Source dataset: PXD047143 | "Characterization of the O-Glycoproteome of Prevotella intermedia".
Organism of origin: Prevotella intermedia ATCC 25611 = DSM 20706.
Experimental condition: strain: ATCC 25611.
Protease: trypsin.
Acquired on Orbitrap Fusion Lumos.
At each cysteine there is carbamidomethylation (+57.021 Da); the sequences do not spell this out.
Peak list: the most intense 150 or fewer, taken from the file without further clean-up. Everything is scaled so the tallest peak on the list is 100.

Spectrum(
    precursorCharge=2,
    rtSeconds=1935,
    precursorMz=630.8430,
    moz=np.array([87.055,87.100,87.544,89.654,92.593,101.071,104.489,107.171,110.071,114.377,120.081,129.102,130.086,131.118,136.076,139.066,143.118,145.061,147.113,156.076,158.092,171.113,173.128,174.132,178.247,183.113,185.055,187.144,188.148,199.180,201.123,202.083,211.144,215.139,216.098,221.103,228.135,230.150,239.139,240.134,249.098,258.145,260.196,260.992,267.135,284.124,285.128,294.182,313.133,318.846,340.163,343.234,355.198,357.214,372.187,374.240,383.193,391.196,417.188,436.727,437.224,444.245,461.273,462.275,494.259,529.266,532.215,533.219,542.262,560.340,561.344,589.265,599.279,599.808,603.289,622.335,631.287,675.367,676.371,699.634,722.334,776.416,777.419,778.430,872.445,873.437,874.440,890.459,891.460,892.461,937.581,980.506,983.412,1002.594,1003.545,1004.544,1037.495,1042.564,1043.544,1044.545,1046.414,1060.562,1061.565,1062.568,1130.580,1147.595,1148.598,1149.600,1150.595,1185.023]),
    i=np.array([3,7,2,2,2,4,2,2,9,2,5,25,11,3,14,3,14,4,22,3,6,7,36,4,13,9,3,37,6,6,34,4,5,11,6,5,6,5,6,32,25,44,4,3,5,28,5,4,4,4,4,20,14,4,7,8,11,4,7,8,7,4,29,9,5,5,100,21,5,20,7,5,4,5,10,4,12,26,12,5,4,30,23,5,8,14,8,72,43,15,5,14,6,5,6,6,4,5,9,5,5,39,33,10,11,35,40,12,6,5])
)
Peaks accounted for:
| m/z | ion |
|---|---|
| 87.06 | N immonium |
| 129.10 | y1-H2O |
| 130.09 | y1-NH3 |
| 143.12 | int. GL-CO |
| 145.06 | int. SG |
| 147.11 | y1 |
| 171.11 | int. GL |
| 173.13 | a2 |
| 174.13 | a2 13C |
| 183.11 | b2-H2O |
| 201.12 | b2 |
| 202.08 | int. SN |
| 216.10 | int. NT |
| 228.14 | int. LN |
| 230.15 | a3 |
| 240.13 | b3-H2O |
| 258.15 | b3 |
| 260.20 | y2 |
| 357.21 | y3-NH3 |
| 372.19 | int. SGLN |
| 374.24 | y3 |
| 436.73 | y8-H2O 2+ |
| 444.25 | y4-NH3 |
| 461.27 | y4 |
| 462.28 | y4 13C |
| 560.34 | y5 |
| 561.34 | y5 13C |
| 622.34 | p-NH3 2+ |
| 675.37 | y6 |
| 676.37 | y6 13C |
| 776.42 | y7 |
| 777.42 | y7 13C |
| 778.43 | y7 13C2 |
| 872.45 | y8-H2O |
| 873.44 | y8-NH3 |
| 874.44 | y8-NH3 13C |
| 890.46 | y8 |
| 891.46 | y8 13C |
| 892.46 | y8 13C2 |
| 1003.55 | y9 |
| 1004.54 | y9 13C |
| 1043.54 | y10-NH3 |
| 1044.55 | y10-NH3 13C |
| 1060.56 | y10 |
| 1061.57 | y10 13C |
| 1062.57 | y10 13C2 |
| 1147.60 | y11 |
| 1148.60 | y11 13C |
| 1149.60 | y11 13C2 |
| 1150.60 | y11 13C3 |
What it could be:
- ISGLNTDVSNLK [confident, 99%]
Mods: none
Chemical formula: C53H93N15O20
Calculated monoisotopic mass: 1259.6721 Da
Precursor mass error: -0.5 ppm
Matched intensity: 60%
Bond coverage: 11 of 11
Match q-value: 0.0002
Peptide ends: one end was not made by the enzyme